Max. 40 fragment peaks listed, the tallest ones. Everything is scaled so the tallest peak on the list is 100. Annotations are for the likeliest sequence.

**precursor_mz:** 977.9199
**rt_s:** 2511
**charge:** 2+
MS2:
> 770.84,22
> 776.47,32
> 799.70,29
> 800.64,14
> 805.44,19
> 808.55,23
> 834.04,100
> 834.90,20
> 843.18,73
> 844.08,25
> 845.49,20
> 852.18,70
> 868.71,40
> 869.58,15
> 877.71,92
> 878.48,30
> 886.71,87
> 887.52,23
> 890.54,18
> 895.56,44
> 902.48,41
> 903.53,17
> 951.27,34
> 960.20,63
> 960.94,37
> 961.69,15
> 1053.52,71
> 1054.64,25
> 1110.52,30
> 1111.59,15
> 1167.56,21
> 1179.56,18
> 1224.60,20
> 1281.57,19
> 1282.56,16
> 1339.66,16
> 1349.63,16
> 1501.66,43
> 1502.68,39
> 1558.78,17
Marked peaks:
b7+	776.47
a8+ or y17++	805.44
b18++	808.55
y18++	834.04
y10+	845.49
y19++	877.71
b9+	890.54
b20++	895.56
y11+	902.48
y11+ 13C	903.53
b10+	1053.52
b10+ 13C	1054.64
b11+	1110.52
b11+ 13C	1111.59
b12+	1167.56
y14+	1179.56
b13+	1224.60
b14+	1281.57
b14+ 13C	1282.56
y15+	1349.63
b16+	1501.66
b16+ 13C	1502.68
b17+	1558.78
Sequence: SNSGPYR(me)GGYGGGGGYGGSSF, probability 0.99
Modifications: methylation on R7
Calculated monoisotopic mass: 1953.8242 Da
Explained intensity: 55%
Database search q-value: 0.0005
Source protein: Heterogeneous nuclear ribonucleoprotein A0 (HNRNPA0, Q13151)
Stretches of unproven order: S1-N2, G4-Y6, G15-Y16

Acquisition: Sample from Homo sapiens. Sample conditions: material: colon tumour tissue, pooled from 10 patients; clinical group: colorectal cancer stage II and III. Digestion of the proteins employed trypsin. Run on LTQ Orbitrap Velos, fragmented with CID. Fragments were measured at unit resolution, so match them within 0.5 m/z.